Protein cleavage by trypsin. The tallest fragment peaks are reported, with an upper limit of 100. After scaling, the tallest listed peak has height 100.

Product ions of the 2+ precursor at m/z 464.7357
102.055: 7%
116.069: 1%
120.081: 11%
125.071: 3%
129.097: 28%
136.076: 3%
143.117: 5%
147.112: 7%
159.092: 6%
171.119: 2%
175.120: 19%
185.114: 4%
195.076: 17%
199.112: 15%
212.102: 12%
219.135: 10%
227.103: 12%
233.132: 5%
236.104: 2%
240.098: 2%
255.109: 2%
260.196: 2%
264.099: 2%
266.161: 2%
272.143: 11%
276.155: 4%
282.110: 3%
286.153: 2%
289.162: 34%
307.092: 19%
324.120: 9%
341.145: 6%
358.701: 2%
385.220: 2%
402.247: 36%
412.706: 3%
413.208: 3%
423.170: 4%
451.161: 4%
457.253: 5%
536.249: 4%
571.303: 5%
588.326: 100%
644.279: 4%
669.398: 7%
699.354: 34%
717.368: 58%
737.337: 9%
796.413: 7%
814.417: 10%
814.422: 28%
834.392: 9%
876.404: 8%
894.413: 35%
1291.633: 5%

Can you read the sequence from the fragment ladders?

Precursor neutral mass is 927.457 Da (m/z 464.7357, charge state 2+).

y series from the C-terminal end, starting value H2O + H+ (19.018):
y1 175.120: +156.102 = R
y2 289.162: +114.042 = N
y3 402.247: +113.085 = L/I
y4 588.326: +186.079 = W
y5 717.368: +129.042 = E
y6 814.422: +97.054 = P
From the final y ion to the whole peptide (MH+): 114.04 = N

For the b series, read from the N-terminus and start from a proton (1.007):
b2 212.102: +211.095 = a gap that may be N + P (this step gives no order)
b3 341.145: +129.043 = E

Answer: the peptide is NPEWINR, with calculated mass 927.456 Da. The masses do not tell L from I, so that choice is not read from the ladders.

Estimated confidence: firm, 99%
Assigned peaks: immonium E at 102.06; immonium W at 159.09; y1 at 175.12; b2-NH3 at 195.08; b2 at 212.10; internal-PE at 227.10; y4-NH3++ at 286.15; y2 at 289.16; b3-NH3 at 324.12; b3 at 341.15; y3-NH3 at 385.22; y3 at 402.25; y4-NH3 at 571.30; y4 at 588.33; y5-H2O at 699.35; y5 at 717.37; y6-H2O at 796.41; y6 at 814.42